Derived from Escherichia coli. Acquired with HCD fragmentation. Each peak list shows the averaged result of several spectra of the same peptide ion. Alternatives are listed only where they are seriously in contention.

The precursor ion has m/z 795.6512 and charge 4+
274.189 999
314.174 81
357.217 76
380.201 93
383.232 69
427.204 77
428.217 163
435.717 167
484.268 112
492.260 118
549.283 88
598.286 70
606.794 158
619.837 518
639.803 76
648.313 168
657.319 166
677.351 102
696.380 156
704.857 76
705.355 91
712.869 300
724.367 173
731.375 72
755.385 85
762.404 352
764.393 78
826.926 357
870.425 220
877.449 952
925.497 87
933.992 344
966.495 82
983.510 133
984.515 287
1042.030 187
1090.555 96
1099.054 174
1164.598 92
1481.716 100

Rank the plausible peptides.
KFAHSNGQLNDTLTEVADGTLRDLGHDVR
Estimated confidence: 99%
Could also be: none found

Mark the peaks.
y2 274.19
y6 696.38
y11 2+ 619.84
y12 2+ 677.35
y13 2+ 712.87
y14 2+ 762.40
y15 2+ 826.93
y16 2+ 877.45
y17 2+ 933.99
y18 2+ 984.52
y19 2+ 1042.03
y20 2+ 1099.05
b4 484.27
b8 870.43
b8 2+ 435.72
b9 983.51
b9 2+ 492.26
b10 2+ 549.28
b11 2+ 606.79
b12 2+ 657.32
b14 2+ 764.39
b8-NH3 2+ 427.20
b11-NH3 2+ 598.29
b12-H2O 2+ 648.31
b13-H2O 2+ 704.86
b14-H2O 2+ 755.39
b13-H2O 2+ isotope 705.36

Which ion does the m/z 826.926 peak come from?
m/z 826.926 = y15 2+; the last 15 residues (EVADGTLRDLGHDVR), charge 2+.